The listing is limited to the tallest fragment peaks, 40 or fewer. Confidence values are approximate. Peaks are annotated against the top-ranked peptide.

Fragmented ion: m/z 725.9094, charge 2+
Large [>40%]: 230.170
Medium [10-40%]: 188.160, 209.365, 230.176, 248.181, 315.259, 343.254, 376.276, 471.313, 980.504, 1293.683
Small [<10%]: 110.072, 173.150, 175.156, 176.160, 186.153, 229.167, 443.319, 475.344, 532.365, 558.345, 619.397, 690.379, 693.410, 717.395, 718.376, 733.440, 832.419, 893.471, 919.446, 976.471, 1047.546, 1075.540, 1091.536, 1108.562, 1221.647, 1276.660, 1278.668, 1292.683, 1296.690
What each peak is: 230.170 (intact tag), 315.259 (a1), 343.254 (b1), 376.276 (y1), 443.319 (a2), 471.313 (b2), 475.344 (y2), 532.365 (y3), 558.345 (b3), 619.397 (y4), 690.379 (a4), 717.395 (prec-NH3^2+), 718.376 (b4), 733.440 (y5), 832.419 (b5), 893.471 (y6), 919.446 (b6), 976.471 (b7), 980.504 (y7), 1047.546 (a8), 1075.540 (b8), 1091.536 (y8-NH3), 1108.562 (y8)
Candidate peptides:
1. (tmt)-IQSC(cam)NSGVK(tmt) - 0.99
Molecular formula: C55[13C]8H109N15[15N]2O19S; Share of listed intensity explained: 70%; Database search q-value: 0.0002; Protein match: PHD finger protein 3 (PHF3, Q92576); Residues: 558-566; Organism: Homo sapiens; Order taken from the database: none

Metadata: Derived from Homo sapiens. Human cells were infected with SARS-CoV-2 and their proteome and translatome were profiled at 2, 6, 10 and 24 hours after infection. Samples were multiplexed with TMT labelling, with a bridge channel of control sample, and the pooled multiplex was fractionated by high-pH reversed-phase chromatography. Conditions of this sample: run type: fraction series; material: cells; fraction: 5. enzyme=trypsin. Data were collected with HCD fragmentation on Q Exactive HF.